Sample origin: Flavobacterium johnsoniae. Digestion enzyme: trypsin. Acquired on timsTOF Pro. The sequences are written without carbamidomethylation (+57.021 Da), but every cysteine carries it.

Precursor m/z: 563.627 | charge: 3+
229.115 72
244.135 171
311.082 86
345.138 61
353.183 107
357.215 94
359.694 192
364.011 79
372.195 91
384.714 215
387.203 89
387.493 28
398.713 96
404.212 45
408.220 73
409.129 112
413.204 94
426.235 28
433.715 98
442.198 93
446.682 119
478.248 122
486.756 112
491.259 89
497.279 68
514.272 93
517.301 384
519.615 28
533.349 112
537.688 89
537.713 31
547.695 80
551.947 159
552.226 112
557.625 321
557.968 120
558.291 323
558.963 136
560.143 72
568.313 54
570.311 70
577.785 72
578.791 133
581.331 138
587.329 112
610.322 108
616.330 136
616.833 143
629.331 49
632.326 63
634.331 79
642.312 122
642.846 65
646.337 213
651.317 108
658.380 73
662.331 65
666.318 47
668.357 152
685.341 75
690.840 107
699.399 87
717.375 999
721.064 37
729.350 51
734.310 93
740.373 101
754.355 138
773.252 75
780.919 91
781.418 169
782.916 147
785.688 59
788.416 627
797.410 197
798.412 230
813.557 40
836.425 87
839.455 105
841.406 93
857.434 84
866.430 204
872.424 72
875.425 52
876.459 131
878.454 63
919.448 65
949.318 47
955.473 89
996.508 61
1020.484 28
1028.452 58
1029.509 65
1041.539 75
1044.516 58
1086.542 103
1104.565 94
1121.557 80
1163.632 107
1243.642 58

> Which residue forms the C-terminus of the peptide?
Lysine, K.

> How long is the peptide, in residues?
15 amino acid residues.

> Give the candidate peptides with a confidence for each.
* QSEIKDLSAAELQEK | 99%

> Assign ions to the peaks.
717.375 = y_6 | 788.416 = y_7 | 517.301 = y_4 | 557.625 = precursor-H2O+++ | 646.337 = y_5 | 797.410 = b_7-NH3 | 781.418 = y_14++ iso1 | 616.833 = y_11++ iso1 | 616.330 = y_11++ | 478.248 = b_9-NH3++ | 486.756 = b_9++ | 1086.542 = y_10-NH3 | 398.713 = b_7-H2O++ | 357.215 = int IKD | 780.919 = y_14++ | 955.473 = b_9-NH3 | 857.434 = y_8-H2O | 634.331 = b_12-H2O++ | 577.785 = b_11-H2O++ | 345.138 = b_3 | 568.313 = b_5-H2O | 404.212 = y_3

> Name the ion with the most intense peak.
It is y_6 at m/z 717.375: the last 6 residues (AELQEK), charge 1+.

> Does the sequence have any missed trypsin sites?
1 altogether: after K5.

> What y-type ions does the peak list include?
y3, y4, y5, y6, y7, y11 and y14.

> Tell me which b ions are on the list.
b3 and b9.